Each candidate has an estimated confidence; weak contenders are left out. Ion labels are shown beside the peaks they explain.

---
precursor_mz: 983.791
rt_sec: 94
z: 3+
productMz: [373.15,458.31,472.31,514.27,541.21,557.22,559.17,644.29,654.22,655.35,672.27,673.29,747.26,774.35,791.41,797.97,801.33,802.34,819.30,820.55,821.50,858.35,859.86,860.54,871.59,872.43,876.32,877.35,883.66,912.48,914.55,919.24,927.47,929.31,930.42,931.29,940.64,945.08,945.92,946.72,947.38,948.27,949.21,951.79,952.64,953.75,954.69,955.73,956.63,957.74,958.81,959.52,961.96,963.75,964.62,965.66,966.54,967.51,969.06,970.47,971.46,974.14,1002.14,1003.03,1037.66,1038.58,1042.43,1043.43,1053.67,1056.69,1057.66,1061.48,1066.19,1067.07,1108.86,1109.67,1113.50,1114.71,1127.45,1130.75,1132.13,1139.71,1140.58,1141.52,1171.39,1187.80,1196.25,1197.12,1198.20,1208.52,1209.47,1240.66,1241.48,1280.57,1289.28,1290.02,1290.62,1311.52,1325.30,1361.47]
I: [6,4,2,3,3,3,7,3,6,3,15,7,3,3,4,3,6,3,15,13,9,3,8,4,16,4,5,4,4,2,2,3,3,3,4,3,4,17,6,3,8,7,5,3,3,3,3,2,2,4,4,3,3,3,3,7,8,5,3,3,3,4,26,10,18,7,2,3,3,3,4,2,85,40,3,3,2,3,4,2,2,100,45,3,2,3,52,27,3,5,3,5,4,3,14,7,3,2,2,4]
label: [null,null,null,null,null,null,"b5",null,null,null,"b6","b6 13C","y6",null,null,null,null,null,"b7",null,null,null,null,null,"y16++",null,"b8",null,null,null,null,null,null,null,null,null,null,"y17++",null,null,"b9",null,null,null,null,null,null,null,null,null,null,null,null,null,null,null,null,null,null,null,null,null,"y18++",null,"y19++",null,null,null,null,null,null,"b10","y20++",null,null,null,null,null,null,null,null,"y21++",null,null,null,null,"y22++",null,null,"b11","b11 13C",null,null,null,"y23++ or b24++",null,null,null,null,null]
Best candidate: DGEAWLFGANFTPMAVASTHVVC[Carbamidomethyl]DPTR
Confidence: 0.90
Modifications: carbamidomethylation on C23
Formula: C130H193N35O40S2
Matched intensity: 49%
Backbone bonds with an ion: 8 of 26
Order not shown by the fragments: D1-W5, T12-V21, V22-R27

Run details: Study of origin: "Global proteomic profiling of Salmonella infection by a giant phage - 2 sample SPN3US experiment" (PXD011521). Protease used: trypsin. The spectra were recorded on LTQ Orbitrap Velos. Fragment m/z values are accurate only to about 0.5.